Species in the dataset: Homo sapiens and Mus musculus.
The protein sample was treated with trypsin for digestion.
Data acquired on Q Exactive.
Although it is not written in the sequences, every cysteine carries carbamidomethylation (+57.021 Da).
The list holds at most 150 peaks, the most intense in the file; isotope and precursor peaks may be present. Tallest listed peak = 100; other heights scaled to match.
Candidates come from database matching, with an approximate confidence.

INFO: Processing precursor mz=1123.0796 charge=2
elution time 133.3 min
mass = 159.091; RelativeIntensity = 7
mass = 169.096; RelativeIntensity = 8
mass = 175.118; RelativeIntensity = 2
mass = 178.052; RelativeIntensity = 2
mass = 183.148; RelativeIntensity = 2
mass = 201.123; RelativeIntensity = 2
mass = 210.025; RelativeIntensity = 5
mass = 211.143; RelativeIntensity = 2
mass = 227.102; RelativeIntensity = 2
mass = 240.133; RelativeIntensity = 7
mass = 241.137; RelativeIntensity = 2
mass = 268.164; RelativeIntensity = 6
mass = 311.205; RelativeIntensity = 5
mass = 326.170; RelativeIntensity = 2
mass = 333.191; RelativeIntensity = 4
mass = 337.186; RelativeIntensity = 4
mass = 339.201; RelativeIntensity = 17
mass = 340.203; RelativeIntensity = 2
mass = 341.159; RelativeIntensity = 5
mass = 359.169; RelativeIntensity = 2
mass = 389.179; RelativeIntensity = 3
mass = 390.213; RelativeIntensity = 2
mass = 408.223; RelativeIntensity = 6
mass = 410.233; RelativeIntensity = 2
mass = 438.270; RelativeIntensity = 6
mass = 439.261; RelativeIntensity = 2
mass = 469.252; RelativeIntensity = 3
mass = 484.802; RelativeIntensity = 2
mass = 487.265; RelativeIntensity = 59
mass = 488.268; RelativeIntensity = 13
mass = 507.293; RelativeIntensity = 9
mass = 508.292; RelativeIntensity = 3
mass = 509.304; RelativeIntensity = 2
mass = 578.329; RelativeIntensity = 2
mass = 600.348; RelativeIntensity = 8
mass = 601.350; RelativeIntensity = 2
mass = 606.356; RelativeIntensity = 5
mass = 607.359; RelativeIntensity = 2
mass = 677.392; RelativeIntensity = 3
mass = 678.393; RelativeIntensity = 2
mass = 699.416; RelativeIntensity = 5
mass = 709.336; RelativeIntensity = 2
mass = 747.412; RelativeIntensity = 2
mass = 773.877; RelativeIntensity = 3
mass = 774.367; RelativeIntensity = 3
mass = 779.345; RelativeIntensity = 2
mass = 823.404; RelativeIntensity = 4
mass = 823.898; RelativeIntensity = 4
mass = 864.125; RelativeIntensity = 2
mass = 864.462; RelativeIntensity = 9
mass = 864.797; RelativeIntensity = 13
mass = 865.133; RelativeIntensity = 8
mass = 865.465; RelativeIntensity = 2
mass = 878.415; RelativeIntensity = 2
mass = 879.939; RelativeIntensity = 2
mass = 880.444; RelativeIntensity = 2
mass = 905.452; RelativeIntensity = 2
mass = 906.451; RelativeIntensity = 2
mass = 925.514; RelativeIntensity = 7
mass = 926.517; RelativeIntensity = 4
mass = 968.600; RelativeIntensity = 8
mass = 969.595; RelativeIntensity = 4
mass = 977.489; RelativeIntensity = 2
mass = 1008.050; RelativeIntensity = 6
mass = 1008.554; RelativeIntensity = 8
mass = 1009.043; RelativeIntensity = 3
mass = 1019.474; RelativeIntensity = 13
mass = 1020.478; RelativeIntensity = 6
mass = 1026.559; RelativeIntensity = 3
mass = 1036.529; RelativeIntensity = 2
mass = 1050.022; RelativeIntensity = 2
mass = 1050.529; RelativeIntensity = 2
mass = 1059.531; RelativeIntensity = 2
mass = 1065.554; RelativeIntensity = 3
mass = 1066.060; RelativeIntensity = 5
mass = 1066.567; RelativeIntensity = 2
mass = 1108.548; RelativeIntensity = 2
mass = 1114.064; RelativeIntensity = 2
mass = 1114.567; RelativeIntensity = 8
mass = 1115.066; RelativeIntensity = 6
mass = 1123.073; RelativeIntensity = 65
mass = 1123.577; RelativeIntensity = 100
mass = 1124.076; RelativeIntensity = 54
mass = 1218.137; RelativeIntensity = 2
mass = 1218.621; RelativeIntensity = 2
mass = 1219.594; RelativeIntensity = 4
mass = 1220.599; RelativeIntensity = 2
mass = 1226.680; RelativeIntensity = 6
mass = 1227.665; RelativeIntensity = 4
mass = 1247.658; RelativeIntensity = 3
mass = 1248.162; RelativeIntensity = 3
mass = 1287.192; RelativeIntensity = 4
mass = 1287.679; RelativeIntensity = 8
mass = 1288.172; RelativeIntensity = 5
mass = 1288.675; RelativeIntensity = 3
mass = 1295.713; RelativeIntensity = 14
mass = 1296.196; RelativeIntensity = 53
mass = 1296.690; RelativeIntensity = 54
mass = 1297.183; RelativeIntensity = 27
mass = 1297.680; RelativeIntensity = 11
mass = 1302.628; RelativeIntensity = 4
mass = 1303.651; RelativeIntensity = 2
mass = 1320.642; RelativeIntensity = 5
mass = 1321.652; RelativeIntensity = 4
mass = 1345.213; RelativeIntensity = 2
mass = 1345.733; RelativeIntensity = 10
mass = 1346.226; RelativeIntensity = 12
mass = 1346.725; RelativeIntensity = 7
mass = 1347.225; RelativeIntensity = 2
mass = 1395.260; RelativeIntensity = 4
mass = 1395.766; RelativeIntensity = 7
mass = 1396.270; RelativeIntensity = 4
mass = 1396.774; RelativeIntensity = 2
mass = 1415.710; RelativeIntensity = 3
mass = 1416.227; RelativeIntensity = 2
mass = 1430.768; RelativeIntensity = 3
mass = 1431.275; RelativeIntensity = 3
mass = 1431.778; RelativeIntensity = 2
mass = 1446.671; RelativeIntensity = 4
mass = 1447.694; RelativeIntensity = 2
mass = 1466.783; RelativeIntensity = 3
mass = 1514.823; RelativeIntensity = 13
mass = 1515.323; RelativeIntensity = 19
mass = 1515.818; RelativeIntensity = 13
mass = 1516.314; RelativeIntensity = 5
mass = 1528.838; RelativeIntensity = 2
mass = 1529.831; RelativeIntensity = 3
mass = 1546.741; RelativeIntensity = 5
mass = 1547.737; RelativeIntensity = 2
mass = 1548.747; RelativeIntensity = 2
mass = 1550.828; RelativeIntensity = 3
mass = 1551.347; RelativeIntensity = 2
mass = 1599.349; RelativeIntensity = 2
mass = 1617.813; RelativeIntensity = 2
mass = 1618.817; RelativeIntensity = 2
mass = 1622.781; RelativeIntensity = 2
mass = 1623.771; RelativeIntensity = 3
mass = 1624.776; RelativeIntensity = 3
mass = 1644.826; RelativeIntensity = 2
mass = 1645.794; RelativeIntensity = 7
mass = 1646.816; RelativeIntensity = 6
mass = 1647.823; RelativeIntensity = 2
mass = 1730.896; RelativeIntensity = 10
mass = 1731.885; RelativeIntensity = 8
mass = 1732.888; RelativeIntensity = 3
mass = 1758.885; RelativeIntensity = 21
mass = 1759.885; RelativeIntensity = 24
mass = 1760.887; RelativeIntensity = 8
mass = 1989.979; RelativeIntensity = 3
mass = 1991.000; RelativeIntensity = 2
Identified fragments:
ion	m/z
y2 +WK	333.191
y3 +G	390.213
y4 +P	487.265
y5 +L	600.348
y6 +V	699.416
y8 +PE	925.514
y9 +T	1026.559
y11 +SI	1226.680
y17^2	1008.050
y18^2 +D	1065.554
b8	1019.474
b10 +SI	1219.594
b11 +T	1320.642
b13 +PE	1546.741
b13^2	773.877
b14 +V	1645.794
b14^2	823.404
b15 +L	1758.885
b15^2	879.939
b18^2 +PGW	1050.022
y4-H2O	469.252
y9-H2O	1008.554
b11-H2O	1302.628
a14	1617.813
a15	1730.896
prec-H2O^2	1114.064
prec-NH3^2	1114.567
prec^2	1123.073
internal PEV	326.170
internal PGW	341.159
imm W	159.091
y4+i	488.268
y5+i	601.350
b14^2+i	823.898
b15^2+i	880.444
y8+i	926.517
b8+i	1020.478
b18^2+i	1050.529
y18^2+i	1066.060
y18^2+2i	1066.567
prec-NH3^2+i	1115.066
prec^2+i	1123.577
prec^2+2i	1124.076
b10+i	1220.599
b11+i	1321.652
b13+i	1547.737
b13+2i	1548.747
a14+i	1618.817
a15+i	1731.885
a15+2i	1732.888
b15+i	1759.885
b15+2i	1760.887
Possible peptides: {"DDFKRELDSITPEVLPGWK": "very high"}
Mods: none | Formula: C102H157N25O32 | Calculated mass: 2244.1426 Da | Intensity explained: 50% | Bond coverage: 11 of 18 | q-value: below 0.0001 | Protein's organism: Homo sapiens | Precursor neutral mass: 2244.145 Da | Residues the ladder does not order: F3-D8, S9-I10, P12-E13
Further peaks fit a co-eluting peptide: VAPAPAAVVPPTGPGMAPVPTGVFTDIPISNIRR [z=3] - y1 175.118, b3 268.164, b4 339.201, b6 507.293, b7 578.329, b8 677.392, y8 968.600